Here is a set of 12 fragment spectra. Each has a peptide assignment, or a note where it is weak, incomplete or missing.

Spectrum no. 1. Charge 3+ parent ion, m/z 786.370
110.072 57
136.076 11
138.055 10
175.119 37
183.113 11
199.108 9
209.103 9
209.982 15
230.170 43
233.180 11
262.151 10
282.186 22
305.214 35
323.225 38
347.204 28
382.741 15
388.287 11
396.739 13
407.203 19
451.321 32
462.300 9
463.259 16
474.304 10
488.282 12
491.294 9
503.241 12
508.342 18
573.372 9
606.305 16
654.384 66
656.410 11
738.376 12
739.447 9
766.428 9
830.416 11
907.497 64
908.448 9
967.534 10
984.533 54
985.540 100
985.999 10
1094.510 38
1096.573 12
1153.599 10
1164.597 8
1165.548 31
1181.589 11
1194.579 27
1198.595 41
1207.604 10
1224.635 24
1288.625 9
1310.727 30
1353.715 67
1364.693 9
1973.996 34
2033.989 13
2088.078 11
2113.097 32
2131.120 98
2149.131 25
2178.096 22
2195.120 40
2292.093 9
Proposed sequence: [TMTpro]-RYS[Phospho]VDQENNM[Oxidation]M[Oxidation]VLVSR
Match confidence: fairly high
Cleavages seen: 5 of 15
Marked peaks:
  136.076 Imm-Y
  175.119 y1
  262.151 y2
  305.214 intact tag
  347.204 b3-H3PO4++
  396.739 b4-H3PO4++
  474.304 y4
  503.241 b5++
  573.372 y5
  656.410 y6-CH4SO
  907.497 b5-H3PO4
  1164.597 b7-H3PO4
  1288.625 y11-CH4SO

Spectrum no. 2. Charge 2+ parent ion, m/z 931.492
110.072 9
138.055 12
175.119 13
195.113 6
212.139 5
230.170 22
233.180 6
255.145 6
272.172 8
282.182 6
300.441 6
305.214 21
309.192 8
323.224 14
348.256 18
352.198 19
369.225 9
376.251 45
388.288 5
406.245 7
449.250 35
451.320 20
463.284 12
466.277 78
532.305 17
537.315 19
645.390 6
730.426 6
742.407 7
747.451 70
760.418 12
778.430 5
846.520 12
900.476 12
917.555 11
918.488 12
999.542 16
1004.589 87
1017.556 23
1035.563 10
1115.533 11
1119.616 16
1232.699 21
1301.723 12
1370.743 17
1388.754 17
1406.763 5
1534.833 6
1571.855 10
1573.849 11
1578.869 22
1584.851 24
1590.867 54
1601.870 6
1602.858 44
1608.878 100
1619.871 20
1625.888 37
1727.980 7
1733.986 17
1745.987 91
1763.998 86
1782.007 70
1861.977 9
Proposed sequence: [TMTpro]-ASS[Phospho]LDSAVPIAPPPR
Match confidence: high
Cleavages seen: 13 of 14
Marked peaks:
  175.119 y1
  195.113 internal PP
  255.145 y2-NH3
  272.172 y2
  282.182 internal PIA
  305.214 intact tag
  348.256 a1
  352.198 y3-NH3
  369.225 y3
  376.251 b1
  449.250 y4-NH3
  463.284 b2
  466.277 y4
  532.305 b3-H3PO4
  537.315 y5
  645.390 b4-H3PO4
  730.426 y7-NH3
  747.451 y7
  760.418 b5-H3PO4
  846.520 y8
  917.555 y9
  918.488 b7-H3PO4
  1004.589 y10
  1017.556 b8-H3PO4
  1115.533 b8
  1119.616 y11
  1232.699 y12
  1301.723 y13-H3PO4
  1388.754 y14-H3PO4
  1861.977 precursor

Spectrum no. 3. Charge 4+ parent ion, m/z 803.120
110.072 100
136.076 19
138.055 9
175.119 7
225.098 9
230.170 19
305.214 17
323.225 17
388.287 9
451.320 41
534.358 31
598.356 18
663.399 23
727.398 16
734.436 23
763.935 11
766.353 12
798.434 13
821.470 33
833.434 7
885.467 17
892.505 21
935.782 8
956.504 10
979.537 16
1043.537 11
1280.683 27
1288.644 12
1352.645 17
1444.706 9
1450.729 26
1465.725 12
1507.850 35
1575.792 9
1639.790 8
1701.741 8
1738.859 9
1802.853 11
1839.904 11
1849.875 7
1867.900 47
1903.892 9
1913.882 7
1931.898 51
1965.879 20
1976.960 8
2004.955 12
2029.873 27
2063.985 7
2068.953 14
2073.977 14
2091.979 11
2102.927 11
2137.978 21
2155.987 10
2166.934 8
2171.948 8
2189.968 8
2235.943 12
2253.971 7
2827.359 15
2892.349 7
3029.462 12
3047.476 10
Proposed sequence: [TMTpro]-S[Phospho]QM[Oxidation]TETRESLSSYEHSASAEM[Oxidation]K[TMTpro]
Match confidence: low
Close rivals: [TMTpro]-SQM[Oxidation]T[Phospho]ETRESLSSYEHSASAEM[Oxidation]K[TMTpro] (very low); [TMTpro]-SQM[Oxidation]TET[Phospho]RESLSSYEHSASAEM[Oxidation]K[TMTpro] (very low); [TMTpro]-SQM[Oxidation]TETRES[Phospho]LSSYEHSASAEM[Oxidation]K[TMTpro] (very low)
These differ only in where the modification sits.
Marked peaks, assuming the first:
  110.072 Imm-H
  136.076 Imm-Y
  305.214 intact tag
  451.320 y1
  534.358 y2-CH4SO
  598.356 y2
  663.399 y3-CH4SO
  727.398 y3
  734.436 y4-CH4SO
  798.434 y4
  821.470 y5-CH4SO
  885.467 y5
  892.505 y6-CH4SO
  956.504 y6
  979.537 y7-CH4SO
  1043.537 y7
  1352.645 b9-H3PO4
  1465.725 b10-H3PO4
  1639.790 b12-H3PO4
  1802.853 b13-H3PO4
  1931.898 b14-H3PO4
  1965.879 b14-CH4SO
  2029.873 b14
  2068.953 b15-H3PO4
  2102.927 b15-CH4SO
  2155.987 b16-H3PO4
  2166.934 b15
  2189.968 b16-CH4SO
  2235.943 b16-H2O
  2253.971 b16

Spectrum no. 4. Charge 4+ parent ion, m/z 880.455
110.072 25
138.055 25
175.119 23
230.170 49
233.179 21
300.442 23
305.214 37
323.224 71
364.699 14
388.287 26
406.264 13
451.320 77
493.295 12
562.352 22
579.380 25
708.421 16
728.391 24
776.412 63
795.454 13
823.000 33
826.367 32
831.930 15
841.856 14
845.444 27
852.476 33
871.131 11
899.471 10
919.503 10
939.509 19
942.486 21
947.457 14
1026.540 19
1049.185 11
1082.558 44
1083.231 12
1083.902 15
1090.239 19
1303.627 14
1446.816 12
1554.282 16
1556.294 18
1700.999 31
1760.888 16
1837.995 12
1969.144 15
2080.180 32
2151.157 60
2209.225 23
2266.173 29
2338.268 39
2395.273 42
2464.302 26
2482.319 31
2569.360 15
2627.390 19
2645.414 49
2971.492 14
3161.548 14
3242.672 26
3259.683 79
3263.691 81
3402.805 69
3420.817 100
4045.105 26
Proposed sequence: [TMTpro]-TSPADGK[TMTpro]PRLS[Phospho]LHEEEGSSGSEQK[TMTpro]
Match confidence: fairly high
Cleavages seen: 10 of 23; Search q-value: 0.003
Marked peaks:
  110.072 Imm-H
  305.214 intact tag
  406.264 b1
  451.320 y1
  493.295 b2
  562.352 a3
  579.380 y2
  708.421 y3
  776.412 b5
  795.454 y4
  852.476 y5
  939.509 y6
  1026.540 y7
  1700.999 b11-H3PO4
  2080.180 b14-H3PO4
  2209.225 b15-H3PO4
  2338.268 b16-H3PO4
  2395.273 b17-H3PO4
  2482.319 b18-H3PO4
  2569.360 b19-H3PO4
  2645.414 y19-H3PO4

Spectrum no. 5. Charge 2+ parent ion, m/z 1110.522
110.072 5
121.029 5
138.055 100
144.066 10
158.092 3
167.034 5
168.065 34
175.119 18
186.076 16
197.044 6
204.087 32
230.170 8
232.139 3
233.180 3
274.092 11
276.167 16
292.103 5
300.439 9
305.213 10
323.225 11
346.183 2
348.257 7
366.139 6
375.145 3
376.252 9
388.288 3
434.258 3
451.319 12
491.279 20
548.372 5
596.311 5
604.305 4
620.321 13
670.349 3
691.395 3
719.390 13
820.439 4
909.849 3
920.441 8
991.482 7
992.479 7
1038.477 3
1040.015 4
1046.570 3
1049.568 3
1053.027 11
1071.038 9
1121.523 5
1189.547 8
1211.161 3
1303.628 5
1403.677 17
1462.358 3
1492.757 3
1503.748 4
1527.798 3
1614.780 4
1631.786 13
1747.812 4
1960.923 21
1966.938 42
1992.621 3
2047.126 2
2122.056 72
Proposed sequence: [TMTpro]-ADEVTLS[Phospho]EAGSTAGAAETR
Match confidence: high
Cleavages seen: 10 of 18; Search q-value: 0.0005
Marked peaks:
  158.092 y1-NH3
  175.119 y1
  276.167 y2
  305.213 intact tag
  348.257 a1
  376.252 b1
  491.279 b2
  604.305 y6
  620.321 b3
  691.395 a4
  719.390 b4
  820.439 b5
  920.441 y10
  991.482 y11
  992.479 y11 isotope
  1189.547 y13-H3PO4
  1403.677 y15-H3PO4
  1631.786 y17-H3PO4

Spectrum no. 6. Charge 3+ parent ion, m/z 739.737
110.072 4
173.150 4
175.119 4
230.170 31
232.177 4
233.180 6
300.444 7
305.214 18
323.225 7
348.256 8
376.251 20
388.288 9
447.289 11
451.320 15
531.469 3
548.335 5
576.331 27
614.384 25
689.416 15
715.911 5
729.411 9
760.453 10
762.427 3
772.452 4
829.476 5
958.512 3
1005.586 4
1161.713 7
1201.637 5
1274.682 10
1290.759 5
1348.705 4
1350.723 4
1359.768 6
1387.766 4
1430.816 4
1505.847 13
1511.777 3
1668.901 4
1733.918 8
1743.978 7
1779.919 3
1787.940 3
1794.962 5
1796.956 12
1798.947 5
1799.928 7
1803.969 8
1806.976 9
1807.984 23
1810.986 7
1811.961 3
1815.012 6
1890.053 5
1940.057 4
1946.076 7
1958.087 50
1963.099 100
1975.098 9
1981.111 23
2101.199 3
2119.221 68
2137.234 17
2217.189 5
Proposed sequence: [TMTpro]-AAEIAS[Phospho]EK[TMTpro]DYK[TMTpro]
Match confidence: high
Cleavages seen: 10 of 10
Marked peaks:
  305.214 intact tag
  348.256 a1
  376.251 b1
  447.289 b2
  451.320 y1
  548.335 a3
  576.331 b3
  614.384 y2
  689.416 b4
  715.911 y7-H3PO4++
  729.411 y3
  760.453 b5
  772.452 y8-H3PO4++
  829.476 b6-H3PO4
  958.512 b7-H3PO4
  1161.713 y4
  1290.759 y5
  1359.768 y6-H3PO4
  1430.816 y7-H3PO4
  1505.847 b9-H3PO4
  1511.777 y7-NH3
  1668.901 b10-H3PO4
  1743.978 y10-H3PO4
  2217.189 precursor

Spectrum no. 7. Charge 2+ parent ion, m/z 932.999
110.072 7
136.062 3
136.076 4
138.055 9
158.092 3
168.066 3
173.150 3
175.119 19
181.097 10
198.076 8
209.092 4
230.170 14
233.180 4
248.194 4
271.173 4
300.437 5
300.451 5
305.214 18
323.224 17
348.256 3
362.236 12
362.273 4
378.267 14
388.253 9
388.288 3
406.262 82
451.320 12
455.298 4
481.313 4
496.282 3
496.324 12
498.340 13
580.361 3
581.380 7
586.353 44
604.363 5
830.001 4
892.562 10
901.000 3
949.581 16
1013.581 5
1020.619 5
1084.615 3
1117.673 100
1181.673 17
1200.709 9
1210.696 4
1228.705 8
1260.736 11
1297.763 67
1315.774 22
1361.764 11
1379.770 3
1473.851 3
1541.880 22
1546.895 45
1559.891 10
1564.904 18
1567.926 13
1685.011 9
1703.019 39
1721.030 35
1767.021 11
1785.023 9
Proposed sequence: [TMTpro]-TPT[Phospho]PAGPTIM[Oxidation]PLIR
Match confidence: fairly high
Cleavages seen: 6 of 13; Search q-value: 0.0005
Marked peaks:
  158.092 y1-NH3
  175.119 y1
  271.173 y2-NH3
  305.214 intact tag
  378.267 a1
  406.262 b1
  481.313 y4-NH3
  498.340 y4
  581.380 y5-CH4SO
  586.353 b3-H3PO4
  892.562 y8-CH4SO
  901.000 precursor-CH4SO++
  949.581 y9-CH4SO
  1013.581 y9
  1020.619 y10-CH4SO
  1084.615 y10
  1117.673 y11-CH4SO
  1181.673 y11
  1361.764 y13-H3PO4

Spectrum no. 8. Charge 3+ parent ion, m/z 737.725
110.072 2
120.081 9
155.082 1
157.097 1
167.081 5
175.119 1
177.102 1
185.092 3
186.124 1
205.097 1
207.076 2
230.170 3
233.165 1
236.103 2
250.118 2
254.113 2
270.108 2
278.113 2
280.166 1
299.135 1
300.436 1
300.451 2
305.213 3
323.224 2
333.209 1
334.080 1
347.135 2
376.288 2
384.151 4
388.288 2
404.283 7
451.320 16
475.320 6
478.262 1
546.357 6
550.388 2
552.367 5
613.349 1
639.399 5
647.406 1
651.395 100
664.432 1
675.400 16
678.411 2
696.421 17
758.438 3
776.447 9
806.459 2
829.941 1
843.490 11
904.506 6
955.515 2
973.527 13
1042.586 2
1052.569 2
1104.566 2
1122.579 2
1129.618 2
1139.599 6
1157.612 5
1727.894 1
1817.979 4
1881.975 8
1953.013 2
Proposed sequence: [TMTpro]-VAAETQS[Phospho]PSLFGSTK[TMTpro]
Match confidence: fairly high
Close rivals: [TMTpro]-VAAETQSPS[Phospho]LFGSTK[TMTpro] (very low)
These differ only in where the modification sits.
Cleavages seen: 11 of 14; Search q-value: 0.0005
Marked peaks, assuming the first:
  120.081 Imm-F
  157.097 internal PS-CO
  167.081 internal PS-H2O
  177.102 internal FG-CO
  185.092 internal PS
  205.097 internal FG
  305.213 intact tag
  376.288 a1
  404.283 b1
  451.320 y1
  475.320 b2
  546.357 b3
  552.367 y2
  639.399 y3
  647.406 a4
  675.400 b4
  678.411 y4-H2O
  696.421 y4
  758.438 b5-H2O
  776.447 b5
  843.490 y5
  904.506 b6
  973.527 b7-H3PO4
  1157.612 b9-H3PO4

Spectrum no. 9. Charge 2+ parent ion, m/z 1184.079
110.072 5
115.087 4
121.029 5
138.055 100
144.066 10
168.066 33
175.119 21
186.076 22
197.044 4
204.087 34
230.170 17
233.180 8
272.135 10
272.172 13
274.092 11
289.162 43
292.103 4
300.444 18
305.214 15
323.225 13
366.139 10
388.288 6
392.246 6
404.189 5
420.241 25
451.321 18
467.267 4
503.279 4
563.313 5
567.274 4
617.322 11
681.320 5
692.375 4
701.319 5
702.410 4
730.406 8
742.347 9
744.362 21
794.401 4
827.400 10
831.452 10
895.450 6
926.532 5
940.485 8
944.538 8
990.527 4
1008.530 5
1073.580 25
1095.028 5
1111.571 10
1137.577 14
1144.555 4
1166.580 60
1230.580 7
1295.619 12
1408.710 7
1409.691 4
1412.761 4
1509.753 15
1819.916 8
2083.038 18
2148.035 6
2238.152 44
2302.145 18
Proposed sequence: [TMTpro]-DM[Oxidation]NLTLEPEIM[Oxidation]PAATDNR
Match confidence: high
Cleavages seen: 11 of 17; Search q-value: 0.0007
Marked peaks:
  175.119 y1
  272.135 y2-NH3
  289.162 y2
  305.214 intact tag
  392.246 a1
  404.189 y3
  420.241 b1
  503.279 b2-CH4SO
  567.274 b2
  617.322 b3-CH4SO
  681.320 b3
  730.406 b4-CH4SO
  744.362 y7
  794.401 b4
  827.400 y8-CH4SO
  831.452 b5-CH4SO
  895.450 b5
  940.485 y9-CH4SO
  944.538 b6-CH4SO
  990.527 b6-H2O
  1008.530 b6
  1073.580 b7-CH4SO
  1137.577 b7
  1166.580 y11-CH4SO
  1230.580 y11
  1295.619 y12-CH4SO
  1408.710 y13-CH4SO
  1412.761 b10-CH4SO
  1509.753 y14-CH4SO

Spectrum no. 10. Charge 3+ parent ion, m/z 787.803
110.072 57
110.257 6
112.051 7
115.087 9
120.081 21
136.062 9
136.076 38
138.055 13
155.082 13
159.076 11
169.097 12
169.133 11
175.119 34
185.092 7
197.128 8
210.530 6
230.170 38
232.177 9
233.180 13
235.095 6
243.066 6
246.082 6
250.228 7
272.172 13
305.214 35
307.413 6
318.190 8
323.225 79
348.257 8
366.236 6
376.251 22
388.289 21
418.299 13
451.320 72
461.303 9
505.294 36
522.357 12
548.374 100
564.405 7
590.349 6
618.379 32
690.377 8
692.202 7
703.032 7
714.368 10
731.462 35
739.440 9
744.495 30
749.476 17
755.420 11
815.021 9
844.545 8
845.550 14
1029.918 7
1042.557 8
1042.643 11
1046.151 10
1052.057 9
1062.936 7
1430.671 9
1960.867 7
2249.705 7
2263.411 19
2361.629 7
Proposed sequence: [TMTpro]-AEILLS[Phospho]SSK[TMTpro]PVPK[TMTpro]
Match confidence: low
Close rivals: [TMTpro]-AEILLSS[Phospho]SK[TMTpro]PVPK[TMTpro] (very low); [TMTpro]-AEILLSSS[Phospho]K[TMTpro]PVPK[TMTpro] (very low)
These differ only in where the modification sits.
Marked peaks, assuming the first:
  305.214 intact tag
  348.257 a1
  376.251 b1
  451.320 y1
  505.294 b2
  548.374 y2
  618.379 b3
  731.462 b4
  744.495 y4
  844.545 b5

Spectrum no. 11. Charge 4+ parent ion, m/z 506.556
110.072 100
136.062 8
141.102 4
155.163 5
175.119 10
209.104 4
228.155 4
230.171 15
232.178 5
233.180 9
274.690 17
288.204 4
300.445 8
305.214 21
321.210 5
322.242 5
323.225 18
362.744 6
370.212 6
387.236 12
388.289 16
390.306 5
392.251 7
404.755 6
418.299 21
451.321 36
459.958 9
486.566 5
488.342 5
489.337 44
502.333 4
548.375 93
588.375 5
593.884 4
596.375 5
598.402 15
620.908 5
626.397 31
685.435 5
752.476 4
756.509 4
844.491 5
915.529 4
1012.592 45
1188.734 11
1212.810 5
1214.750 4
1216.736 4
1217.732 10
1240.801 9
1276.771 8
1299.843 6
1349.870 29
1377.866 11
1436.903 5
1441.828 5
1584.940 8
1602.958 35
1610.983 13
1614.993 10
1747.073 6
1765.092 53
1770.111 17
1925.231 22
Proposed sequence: [TMTpro]-LAHLS[Phospho]K[TMTpro]HPK[TMTpro]
Match confidence: high
Cleavages seen: 6 of 8; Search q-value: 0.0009
Marked peaks:
  110.072 Imm-H
  209.104 internal AH
  274.690 y2++
  305.214 intact tag
  390.306 a1
  404.755 b5-H3PO4++
  418.299 b1
  451.321 y1
  489.337 b2
  548.375 y2
  593.884 y5-H3PO4++
  598.402 a3
  620.908 b6-H3PO4++
  626.397 b3
  685.435 y3
  1240.801 b6-H3PO4
  1299.843 y6-H3PO4
  1377.866 b7-H3PO4
  1436.903 y7-H3PO4

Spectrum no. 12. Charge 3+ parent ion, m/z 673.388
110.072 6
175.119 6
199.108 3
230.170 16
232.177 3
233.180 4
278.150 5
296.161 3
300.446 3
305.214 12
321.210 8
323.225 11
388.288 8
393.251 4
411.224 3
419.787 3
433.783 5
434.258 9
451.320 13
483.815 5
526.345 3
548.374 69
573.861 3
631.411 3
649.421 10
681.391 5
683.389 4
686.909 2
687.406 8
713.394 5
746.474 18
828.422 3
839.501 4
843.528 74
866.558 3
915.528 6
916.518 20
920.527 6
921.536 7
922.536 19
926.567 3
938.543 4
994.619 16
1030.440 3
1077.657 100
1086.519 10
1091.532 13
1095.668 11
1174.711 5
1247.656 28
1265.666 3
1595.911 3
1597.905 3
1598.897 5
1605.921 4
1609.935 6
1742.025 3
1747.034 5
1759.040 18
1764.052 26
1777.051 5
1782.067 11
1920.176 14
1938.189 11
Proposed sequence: [TMTpro]-EK[TMTpro]QT[Phospho]PPTPK[TMTpro]
Match confidence: high
Cleavages seen: 8 of 8; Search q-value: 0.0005
Marked peaks:
  199.108 internal PT
  278.150 internal PPT-H2O
  296.161 internal PPT
  305.214 intact tag
  433.783 b2++
  434.258 b1
  451.320 y1
  548.374 y2
  631.411 y3-H2O
  649.421 y3
  686.909 b7-H3PO4++
  746.474 y4
  843.528 y5
  866.558 b2
  926.567 y6-H3PO4
  994.619 b3
  1077.657 b4-H3PO4
  1174.711 b5-H3PO4

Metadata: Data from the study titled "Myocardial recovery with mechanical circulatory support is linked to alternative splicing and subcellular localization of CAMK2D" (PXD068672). Sample species: Homo sapiens. The enzyme used for digestion was trypsin. For these measurements the instrument was Q Exactive HF-X. Where isotope peaks gave a fragment's charge, it was converted to its singly charged m/z.